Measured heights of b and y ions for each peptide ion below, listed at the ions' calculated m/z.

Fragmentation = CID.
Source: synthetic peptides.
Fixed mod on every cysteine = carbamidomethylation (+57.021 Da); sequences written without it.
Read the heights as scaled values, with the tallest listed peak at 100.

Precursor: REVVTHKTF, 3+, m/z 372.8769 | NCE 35
166.0863 8 y1+
198.1181 1 y3++
242.6475 1 b4++
266.6476 19 y4++
267.1339 7 y2+
286.1510 6 b2+
293.1714 5 b5++
317.1714 22 y5++
361.7008 5 b6++
366.7056 100 y6++
385.2194 36 b3+
395.2289 8 y3+
416.2398 2 y7++
425.7483 27 b7++
476.2722 23 b8++
480.7611 1 y8++
484.2878 30 b4+
532.2878 23 y4+
585.3355 7 b5+
633.3355 13 y5+
722.3944 2 b6+
732.4039 1 y6+
831.4723 1 y7+

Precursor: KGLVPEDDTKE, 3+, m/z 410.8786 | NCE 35
148.0604 7 y1+
150.1075 1 b3++
186.1237 1 b2+
189.1052 1 y3++
246.6187 4 y4++
248.1681 13 b5++
276.1554 2 y2+
299.2078 11 b3+
304.1321 26 y5++
312.6894 26 b6++
370.2029 14 b7++
377.2031 16 y3+
398.2762 100 b4+
417.1798 46 y7++
427.7163 4 b8++
466.7140 2 y8++
478.2402 3 b9++
492.2300 22 y4+
495.3289 8 b5+
523.2560 1 y9++
542.2877 21 b10++
551.7668 3 y10++
607.2570 48 y5+
624.3715 15 b6+
736.2996 5 y6+
739.3985 2 b7+
833.3523 1 y7+
854.4254 1 b8+
955.4731 1 b9+

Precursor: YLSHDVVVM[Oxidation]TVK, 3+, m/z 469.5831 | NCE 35
147.1128 1 y1+
174.1181 1 y3++
246.1812 1 y2+
247.6358 1 y4++
251.1264 1 b4++
277.1547 16 b2+
297.1700 11 y5++
308.6399 5 b5++
346.7042 13 y6++
347.2289 13 y3+
358.1741 14 b6++
364.1867 1 b3+
396.2384 2 y7++
407.7083 16 b7++
453.7519 1 y8++
457.2425 7 b8++
494.2643 19 y4+
501.2456 1 b4+
522.2813 6 y9++
530.7603 12 b9++
565.7974 100 y10++
593.3327 58 y5+
616.2725 6 b5+
622.3394 42 y11++
692.4011 27 y6+
715.3409 20 b6+
791.4695 3 y7+
814.4094 9 b7+
906.4965 2 y8+
913.4778 1 b8+
1060.5132 1 b9+
1161.5609 1 b10+

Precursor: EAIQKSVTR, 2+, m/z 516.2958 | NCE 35
175.1190 13 y1+
201.0870 20 b2+
276.1666 12 y2+
295.6847 1 y5++
314.1711 10 b3+
329.1819 5 b6++
359.7140 8 y6++
375.2350 17 y3+
416.2560 55 y7++
429.2400 1 b8++
442.2296 8 b4+
451.7745 69 y8++
462.2671 100 y4+
570.3246 3 b5+
590.3621 83 y5+
657.3566 8 b6+
718.4206 50 y6+
756.4250 1 b7+
831.5047 9 y7+
857.4727 6 b8+
902.5418 1 y8+

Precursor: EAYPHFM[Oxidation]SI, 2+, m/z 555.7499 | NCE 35
201.0870 13 b2+
219.1339 47 y2+
364.1503 8 b3+
366.1693 4 y3+
373.1689 1 b6++
374.1783 4 y6++
446.6866 14 b7++
455.7100 45 y7++
461.2031 1 b4+
490.2025 11 b8++
491.2286 5 y8++
513.2377 7 y4+
598.2620 6 b5+
650.2966 9 y5+
745.3304 2 b6+
747.3494 100 y6+
892.3658 14 b7+
910.4128 27 y7+
979.3978 7 b8+
981.4499 1 y8+

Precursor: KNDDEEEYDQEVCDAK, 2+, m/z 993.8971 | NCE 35
333.1768 7 y3+
358.1721 6 b3+
473.1991 27 b4+
493.2075 41 y4+
512.1987 1 b8++
564.2373 1 y9++
592.2759 33 y5+
602.2416 11 b5+
633.7415 2 b10++
693.2799 1 y11++
721.3185 28 y6+
731.2842 19 b6+
757.8012 1 y12++
815.3147 2 y13++
827.8123 1 b13++
849.3771 72 y7+
860.3268 32 b7+
885.3258 5 b14++
929.8496 12 y15++
964.4041 62 y8+
1023.3901 26 b8+
1127.4674 71 y9+
1138.4171 100 b9+
1256.5100 52 y10+
1266.4757 18 b10+
1385.5526 38 y11+
1395.5183 25 b11+
1494.5867 40 b12+
1514.5951 50 y12+
1629.6221 25 y13+
1654.6173 9 b13+
1744.6490 17 y14+
1769.6443 63 b14+
1840.6814 11 b15+
1858.6920 22 y15+

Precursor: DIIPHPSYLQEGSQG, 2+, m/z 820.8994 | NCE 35
229.1183 1 b2+
291.1299 2 y3+
342.2024 5 b3+
348.1514 5 y4+
439.2551 1 b4+
462.2347 2 b8++
477.1940 11 y5+
576.3140 19 b5+
582.8060 4 b10++
601.7755 2 y11++
605.2526 13 y6+
647.3273 6 b11++
650.3018 61 y12++
673.3668 7 b6+
675.8381 10 b12++
706.8439 100 y13++
718.3366 18 y7+
719.3541 20 b13++
760.3988 5 b7+
763.3859 15 y14++
783.3834 95 b14++
881.4000 2 y8+
923.4622 8 b8+
968.4319 1 y9+
1036.5463 24 b9+
1065.4847 8 y10+
1164.6047 27 b10+
1202.5437 2 y11+
1293.6473 22 b11+
1299.5964 21 y12+
1350.6688 10 b12+
1412.6804 4 y13+
1437.7009 13 b13+

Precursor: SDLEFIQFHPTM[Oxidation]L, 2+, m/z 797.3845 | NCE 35
279.1373 3 y2+
316.1503 4 b3+
380.1850 4 y3+
381.1862 1 y6++
445.1929 14 b4+
445.2155 14 y7++
477.2378 28 y4+
501.7575 1 y8++
559.2693 1 b9++
575.2917 3 y9++
592.2613 32 b5+
614.2966 37 y5+
639.8130 3 y10++
658.3195 2 b11++
696.3550 12 y11++
705.3454 61 b6+
731.8372 37 b12++
753.8685 1 y12++
761.3651 59 y6+
833.4039 19 b7+
889.4236 100 y7+
980.4724 37 b8+
1002.5077 55 y8+
1117.5312 40 b9+
1149.5762 43 y9+
1214.5841 1 b10+
1278.6188 9 y10+
1315.6317 5 b11+
1391.7028 1 y11+
1462.6671 1 b12+